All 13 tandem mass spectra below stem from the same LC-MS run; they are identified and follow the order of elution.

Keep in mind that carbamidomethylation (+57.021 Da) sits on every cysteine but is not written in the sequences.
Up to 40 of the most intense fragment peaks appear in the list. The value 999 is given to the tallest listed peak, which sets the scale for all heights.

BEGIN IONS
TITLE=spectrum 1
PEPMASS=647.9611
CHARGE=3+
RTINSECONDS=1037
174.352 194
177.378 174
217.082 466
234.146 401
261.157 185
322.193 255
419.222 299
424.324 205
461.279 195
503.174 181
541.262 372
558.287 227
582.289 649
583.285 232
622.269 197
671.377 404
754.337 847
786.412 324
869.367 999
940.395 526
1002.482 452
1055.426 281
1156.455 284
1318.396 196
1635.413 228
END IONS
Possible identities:
* LKDSNIDTDADGDYNASK (prob. 99%)
Calculated mass: 1940.8599 Da; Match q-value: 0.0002
Annotation:
- y2, 234.146
- y4, 419.222
- y5, 582.289
- y7, 754.337
- y8, 869.367
- y9, 940.395
- y10, 1055.426
- y11, 1156.455
- b5, 558.287
- b6, 671.377
- b7, 786.412
- b9, 1002.482
- b5-NH3, 541.262
- internal-DT, 217.082

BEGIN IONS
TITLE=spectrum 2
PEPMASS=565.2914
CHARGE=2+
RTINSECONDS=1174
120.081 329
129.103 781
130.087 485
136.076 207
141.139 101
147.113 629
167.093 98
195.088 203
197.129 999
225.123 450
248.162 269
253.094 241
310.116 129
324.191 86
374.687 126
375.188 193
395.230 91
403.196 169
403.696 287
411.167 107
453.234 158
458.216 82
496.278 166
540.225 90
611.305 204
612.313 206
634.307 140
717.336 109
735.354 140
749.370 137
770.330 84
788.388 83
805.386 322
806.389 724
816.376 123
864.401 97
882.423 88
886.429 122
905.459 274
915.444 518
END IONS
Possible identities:
* SQFRDTFTK (prob. 90%)
Calculated mass: 1128.5564 Da; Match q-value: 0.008
Annotation:
- y1, 147.113
- y2, 248.162
- y3, 395.230
- y4, 496.278
- y5, 611.305
- b6, 735.354
- b7, 882.423
- y1-H2O, 129.103
- y1-NH3, 130.087
- b6-H2O, 717.336
- b7-H2O, 864.401
- F immonium, 120.081

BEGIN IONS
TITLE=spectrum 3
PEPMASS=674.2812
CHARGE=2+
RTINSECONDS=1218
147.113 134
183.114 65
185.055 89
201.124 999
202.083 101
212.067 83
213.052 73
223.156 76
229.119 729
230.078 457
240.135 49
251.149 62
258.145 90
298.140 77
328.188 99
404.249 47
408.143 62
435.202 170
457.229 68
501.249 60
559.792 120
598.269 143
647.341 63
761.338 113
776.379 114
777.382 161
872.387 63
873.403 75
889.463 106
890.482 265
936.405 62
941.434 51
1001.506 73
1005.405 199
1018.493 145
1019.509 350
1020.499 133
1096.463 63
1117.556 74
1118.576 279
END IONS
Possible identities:
* DNIDEYYCQK (prob. 99%)
Calculated mass: 1346.5449 Da; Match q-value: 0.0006
Annotation:
- y1, 147.113
- y3, 435.202
- y4, 598.269
- y5, 761.338
- y7, 1005.405
- b2, 230.078
- y2-NH3, 258.145
- b2-H2O, 212.067
- b2-NH3, 213.052
- a2, 202.083
- internal-DEY, 408.143
Apparently also in the isolation window: DIVEIENEKEK [z=2] - b2 229.119, b3 328.188, y3 404.249, b4 457.229, y5 647.341, y6 776.379, y7 889.463

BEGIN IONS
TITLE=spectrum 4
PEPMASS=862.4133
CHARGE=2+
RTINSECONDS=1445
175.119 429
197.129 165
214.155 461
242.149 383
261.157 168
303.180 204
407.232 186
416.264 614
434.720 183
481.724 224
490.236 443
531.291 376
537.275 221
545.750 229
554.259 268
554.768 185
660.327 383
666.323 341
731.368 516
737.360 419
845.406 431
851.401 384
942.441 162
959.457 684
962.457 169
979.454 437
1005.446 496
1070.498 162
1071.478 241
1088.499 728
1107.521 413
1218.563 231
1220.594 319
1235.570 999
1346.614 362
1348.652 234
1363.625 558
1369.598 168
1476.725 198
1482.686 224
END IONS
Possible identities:
* QILSNYPHMSYENK (prob. 90%)
Calculated mass: 1722.8036 Da; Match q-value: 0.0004
Annotation:
- y2, 261.157
- y8, 1005.446
- y11, 1369.598
- y12, 1482.686
- b2, 242.149
- a2, 214.155
Apparently also in the isolation window: GTQLHEANQQLQFENNAEDLQR [z=3] - y1 175.119, y2 303.180, y3 416.264, y4 531.291, b6 666.323, y6 731.368, b7 737.360, b8 851.401, y8 959.457, y9 1088.499, b10 1107.521, y10 1235.570, y11 1363.625, y12 1476.725

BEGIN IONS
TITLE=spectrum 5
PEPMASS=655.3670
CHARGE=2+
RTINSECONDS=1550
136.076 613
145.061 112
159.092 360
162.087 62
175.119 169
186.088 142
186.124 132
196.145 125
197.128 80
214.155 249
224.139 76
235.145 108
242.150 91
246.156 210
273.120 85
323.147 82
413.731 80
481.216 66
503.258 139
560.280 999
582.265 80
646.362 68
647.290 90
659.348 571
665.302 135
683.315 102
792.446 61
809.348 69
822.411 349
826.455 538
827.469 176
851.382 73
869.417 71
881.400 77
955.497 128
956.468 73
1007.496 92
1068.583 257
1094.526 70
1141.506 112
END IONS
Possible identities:
* QILEPNNVNLR (prob. 90%)
Calculated mass: 1308.7150 Da; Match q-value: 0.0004
Annotation:
- y1, 175.119
- y7, 826.455
- y7(2+), 413.731
- y8, 955.497
- y9, 1068.583
- b2, 242.150
- b2-H2O, 224.139
- a2, 214.155
- precursor-H2O(2+), 646.362
Apparently also in the isolation window: NAHSATTWSGQYVGGAEAR [z=3] - b2 186.088, y2 246.156, b3 323.147, b5 481.216, y5 503.258, y6 560.280, b6 582.265, y7 659.348, b7 683.315, y8 822.411, y10 1007.496, y11 1094.526, b11 1141.506

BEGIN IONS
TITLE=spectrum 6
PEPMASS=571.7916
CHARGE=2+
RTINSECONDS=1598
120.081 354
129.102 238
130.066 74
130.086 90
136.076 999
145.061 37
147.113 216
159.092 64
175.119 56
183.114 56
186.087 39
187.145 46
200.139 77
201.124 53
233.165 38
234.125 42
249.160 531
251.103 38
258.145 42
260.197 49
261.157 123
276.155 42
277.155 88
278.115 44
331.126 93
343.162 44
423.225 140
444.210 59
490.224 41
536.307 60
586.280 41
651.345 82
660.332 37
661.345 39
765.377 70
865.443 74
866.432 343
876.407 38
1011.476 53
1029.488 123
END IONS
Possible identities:
* IYTNDIFEK (prob. 99%)
Calculated mass: 1141.5655 Da; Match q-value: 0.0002
Annotation:
- y1, 147.113
- y2, 276.155
- y3, 423.225
- y4, 536.307
- y6, 765.377
- y7, 866.432
- y8, 1029.488
- b2, 277.155
- y1-H2O, 129.102
- y1-NH3, 130.086
- y2-H2O, 258.145
- y8-H2O, 1011.476
- a2, 249.160
- internal-TND, 331.126
- internal-NDI, 343.162
- internal-TNDI, 444.210
- F immonium, 120.081
- Y immonium, 136.076

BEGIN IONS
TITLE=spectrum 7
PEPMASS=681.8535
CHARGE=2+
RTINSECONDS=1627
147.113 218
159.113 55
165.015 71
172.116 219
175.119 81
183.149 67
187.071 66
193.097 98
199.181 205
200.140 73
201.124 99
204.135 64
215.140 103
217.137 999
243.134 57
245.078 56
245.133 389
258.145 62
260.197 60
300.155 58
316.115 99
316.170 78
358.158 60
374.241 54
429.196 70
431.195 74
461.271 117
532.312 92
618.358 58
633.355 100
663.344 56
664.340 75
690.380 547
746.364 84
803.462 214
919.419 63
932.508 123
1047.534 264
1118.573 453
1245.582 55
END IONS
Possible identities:
* MLADELGTASNIK (prob. 99%)
Calculated mass: 1361.6861 Da; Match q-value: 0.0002
Annotation:
- y1, 147.113
- y2, 260.197
- y3, 374.241
- y4, 461.271
- y5, 532.312
- y6, 633.355
- y7, 690.380
- y8, 803.462
- y9, 932.508
- y10, 1047.534
- y11, 1118.573
- b2, 245.133
- b3, 316.170
- b4, 431.195
- a2, 217.137
- internal-AD, 187.071
- internal-EL-CO, 215.140
- internal-EL, 243.134
- internal-DE, 245.078
- internal-LAD, 300.155
- internal-ADE, 316.115
- internal-LADE, 429.196

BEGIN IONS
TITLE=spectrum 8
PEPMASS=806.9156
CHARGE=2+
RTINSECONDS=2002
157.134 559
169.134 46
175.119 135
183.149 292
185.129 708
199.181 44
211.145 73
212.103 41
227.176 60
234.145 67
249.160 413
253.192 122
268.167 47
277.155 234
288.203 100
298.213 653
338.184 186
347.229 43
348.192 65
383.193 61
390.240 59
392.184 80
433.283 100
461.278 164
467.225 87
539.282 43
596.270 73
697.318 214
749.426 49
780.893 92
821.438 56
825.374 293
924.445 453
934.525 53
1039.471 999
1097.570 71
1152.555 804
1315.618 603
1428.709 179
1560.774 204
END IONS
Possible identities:
* ALLYIDVQTEEYR (prob. 99%)
Calculated mass: 1611.8144 Da; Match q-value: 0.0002
Annotation:
- y1, 175.119
- y2, 338.184
- y3, 467.225
- y4, 596.270
- y5, 697.318
- y6, 825.374
- y7, 924.445
- y8, 1039.471
- y9, 1152.555
- y10, 1315.618
- y11, 1428.709
- b2, 185.129
- b3, 298.213
- b4, 461.278
- a2, 157.134
- a4, 433.283
- internal-LL-CO, 199.181
- internal-LL, 227.176
- internal-LY-CO, 249.160
- internal-LY, 277.155
- internal-LLY, 390.240
- internal-YID, 392.184

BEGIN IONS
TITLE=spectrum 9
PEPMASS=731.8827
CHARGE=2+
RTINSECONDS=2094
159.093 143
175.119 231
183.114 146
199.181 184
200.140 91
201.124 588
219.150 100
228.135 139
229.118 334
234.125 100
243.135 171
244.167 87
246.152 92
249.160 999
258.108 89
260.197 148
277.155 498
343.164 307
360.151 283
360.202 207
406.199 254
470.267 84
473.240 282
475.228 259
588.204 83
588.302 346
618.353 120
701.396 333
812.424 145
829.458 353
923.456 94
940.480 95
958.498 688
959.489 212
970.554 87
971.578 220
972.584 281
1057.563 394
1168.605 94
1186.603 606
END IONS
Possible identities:
* YLEVEQLIDNAR (prob. 99%)
Calculated mass: 1461.7464 Da; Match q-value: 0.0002
Annotation:
- y1, 175.119
- y2, 246.152
- y3, 360.202
- y4, 475.228
- y5, 588.302
- y6, 701.396
- y7, 829.458
- y8, 958.498
- y9, 1057.563
- y10, 1186.603
- b2, 277.155
- b3, 406.199
- y7-NH3, 812.424
- y8-H2O, 940.480
- y10-H2O, 1168.605
- a2, 249.160
- internal-EV-CO, 201.124
- internal-EV, 229.118
- internal-LE, 243.135
- internal-EQ, 258.108
- internal-IDN, 343.164

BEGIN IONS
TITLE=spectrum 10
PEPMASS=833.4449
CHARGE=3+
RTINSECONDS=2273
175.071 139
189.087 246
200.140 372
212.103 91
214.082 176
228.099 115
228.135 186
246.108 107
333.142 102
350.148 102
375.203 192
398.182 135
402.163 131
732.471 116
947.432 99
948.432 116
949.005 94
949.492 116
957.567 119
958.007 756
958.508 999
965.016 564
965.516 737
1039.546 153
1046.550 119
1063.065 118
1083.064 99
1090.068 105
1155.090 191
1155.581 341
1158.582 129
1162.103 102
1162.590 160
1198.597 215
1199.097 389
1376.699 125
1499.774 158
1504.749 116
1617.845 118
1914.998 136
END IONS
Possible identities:
* NLFPNWVKPSDNEPQPLLVYK (prob. 90%)
Calculated mass: 2497.3005 Da; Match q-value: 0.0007
Annotation:
- y6, 732.471
- y13, 1499.774
- b2, 228.135
- b3, 375.203
- a2, 200.140

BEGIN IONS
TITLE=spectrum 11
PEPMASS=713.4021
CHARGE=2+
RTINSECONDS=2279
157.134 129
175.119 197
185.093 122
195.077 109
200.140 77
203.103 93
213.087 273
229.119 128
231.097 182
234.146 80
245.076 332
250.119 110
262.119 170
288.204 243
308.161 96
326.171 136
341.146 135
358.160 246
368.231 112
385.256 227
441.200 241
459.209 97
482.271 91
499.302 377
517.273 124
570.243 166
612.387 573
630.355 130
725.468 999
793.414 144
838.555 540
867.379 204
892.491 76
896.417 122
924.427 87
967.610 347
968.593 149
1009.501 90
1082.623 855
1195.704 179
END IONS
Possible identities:
* ETIDEIIINPLR (prob. 99%)
Calculated mass: 1424.7875 Da; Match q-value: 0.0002
Annotation:
- y1, 175.119
- y2, 288.204
- y3, 385.256
- y4, 499.302
- y5, 612.387
- y6, 725.468
- y7, 838.555
- y8, 967.610
- y9, 1082.623
- y10, 1195.704
- b2, 231.097
- b4, 459.209
- y3-NH3, 368.231
- y4-NH3, 482.271
- b2-H2O, 213.087
- b3-H2O, 326.171
- b4-H2O, 441.200
- b5-H2O, 570.243
- a2, 203.103
- internal-ID, 229.119
- internal-DE, 245.076
- internal-IDE, 358.160

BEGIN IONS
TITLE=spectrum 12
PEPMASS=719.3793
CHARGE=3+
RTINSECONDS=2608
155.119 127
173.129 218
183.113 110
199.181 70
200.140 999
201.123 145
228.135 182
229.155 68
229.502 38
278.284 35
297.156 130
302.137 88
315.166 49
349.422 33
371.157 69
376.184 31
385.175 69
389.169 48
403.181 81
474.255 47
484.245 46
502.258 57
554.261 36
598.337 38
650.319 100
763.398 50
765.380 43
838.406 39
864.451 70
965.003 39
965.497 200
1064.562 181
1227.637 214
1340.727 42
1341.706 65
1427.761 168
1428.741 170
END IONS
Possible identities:
* NISISDVSLYVTTIMEDKK (prob. 99%)
Calculated mass: 2155.1082 Da; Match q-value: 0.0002
Annotation:
- y5, 650.319
- y6, 763.398
- y7, 864.451
- y8, 965.497
- y9, 1064.562
- y10, 1227.637
- y11, 1340.727
- y12, 1427.761
- y17(2+), 965.003
- b2, 228.135
- b3, 315.166
- y4-NH3, 502.258
- y8-H2O(2+), 474.255
- b3-H2O, 297.156
- a2, 200.140
- internal-IS-CO, 173.129
- internal-IS-H2O, 183.113
- internal-IS, 201.123
- internal-SDV, 302.137
- internal-SDVS, 389.169
- internal-SISD, 403.181

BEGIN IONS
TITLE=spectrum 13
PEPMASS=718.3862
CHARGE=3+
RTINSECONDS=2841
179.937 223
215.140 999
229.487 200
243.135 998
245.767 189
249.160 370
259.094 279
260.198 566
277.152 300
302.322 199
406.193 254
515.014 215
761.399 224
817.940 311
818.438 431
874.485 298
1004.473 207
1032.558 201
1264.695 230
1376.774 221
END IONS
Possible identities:
* LEYIEELFELIKEEDIK (prob. 90%)
Calculated mass: 2152.1191 Da; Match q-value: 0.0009
Annotation:
- y2, 260.198
- y6, 761.399
- y7, 874.485
- y11, 1376.774
- y13(2+), 817.940
- b2, 243.135
- b3, 406.193
- a2, 215.140
- internal-EE, 259.094
- y13(2+) M+1, 818.438

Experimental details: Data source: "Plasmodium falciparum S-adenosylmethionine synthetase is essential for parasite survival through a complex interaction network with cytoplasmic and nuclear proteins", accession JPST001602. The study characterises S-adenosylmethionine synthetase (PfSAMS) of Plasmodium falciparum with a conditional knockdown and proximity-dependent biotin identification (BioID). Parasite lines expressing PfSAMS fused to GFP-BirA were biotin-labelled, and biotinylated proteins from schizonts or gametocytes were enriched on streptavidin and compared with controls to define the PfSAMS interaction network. Sample conditions: organism: Plasmodium falciparum; strain: NF54; extract: streptavidin pull-down of biotinylated proteins; method: nanoLC-MS/MS Orbitrap Exploris 480 DDA positive mode. Digestion protease: trypsin. Which fragmentation method? HCD.